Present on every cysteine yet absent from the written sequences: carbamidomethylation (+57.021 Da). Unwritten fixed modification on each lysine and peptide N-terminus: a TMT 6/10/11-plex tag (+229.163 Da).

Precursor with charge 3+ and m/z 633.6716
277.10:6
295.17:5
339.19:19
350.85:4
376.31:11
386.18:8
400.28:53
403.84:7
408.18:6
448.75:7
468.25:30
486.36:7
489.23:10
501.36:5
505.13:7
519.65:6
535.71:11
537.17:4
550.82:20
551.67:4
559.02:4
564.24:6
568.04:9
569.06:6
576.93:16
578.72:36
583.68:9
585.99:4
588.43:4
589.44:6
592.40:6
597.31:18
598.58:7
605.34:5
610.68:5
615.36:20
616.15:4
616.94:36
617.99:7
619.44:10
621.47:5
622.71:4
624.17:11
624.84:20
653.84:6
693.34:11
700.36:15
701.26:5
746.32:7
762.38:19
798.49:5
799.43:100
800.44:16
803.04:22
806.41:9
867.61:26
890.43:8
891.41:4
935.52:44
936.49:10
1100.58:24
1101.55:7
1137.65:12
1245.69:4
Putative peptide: TSAPGGVPLQPQELEF, very high
Modifications: only the fixed ones
Formula: C83[13C]4H136N19[15N]O27
Calculated mass: 1897.9988 Da
Precursor mass error: -3.1 ppm
Explained intensity: 45%
Bond coverage: 10 of 15
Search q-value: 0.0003
Source protein: Cytochrome b-c1 complex subunit 2, mitochondrial (Uqcrc2, P32551)
Location: 24-39
Protein's organism: Rattus norvegicus
Order taken from the database: T1-A3, P4-G6, P11-Q12
Assigned peaks:
277.10 → y2-H2O
295.17 → y2
400.28 → b2-H2O or b7 2+
408.18 → y3
448.75 → b8 2+
489.23 → b3
537.17 → y4
615.36 → a5
700.36 → b6
701.26 → b6 iso1
746.32 → b13 2+
762.38 → y6
799.43 → b7
800.44 → b7 iso1
803.04 → b14 2+
867.61 → b15 2+
890.43 → y7
891.41 → y7 iso1
1100.58 → y9
1101.55 → y9 iso1
1137.65 → b10

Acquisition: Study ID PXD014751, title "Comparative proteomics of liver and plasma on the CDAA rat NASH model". The biological material was derived from Rattus norvegicus. Recorded for this sample: strain: Han Wistar (RjHan:WI); time: 12 weeks on diet; diet: CDAA and CSAA animals mixed in one TMT plex. Proteolysis: trypsin. The instrument in this experiment was Orbitrap Fusion Lumos; ions were fragmented by CID. Fragments were measured at unit resolution, so match them within 0.5 m/z.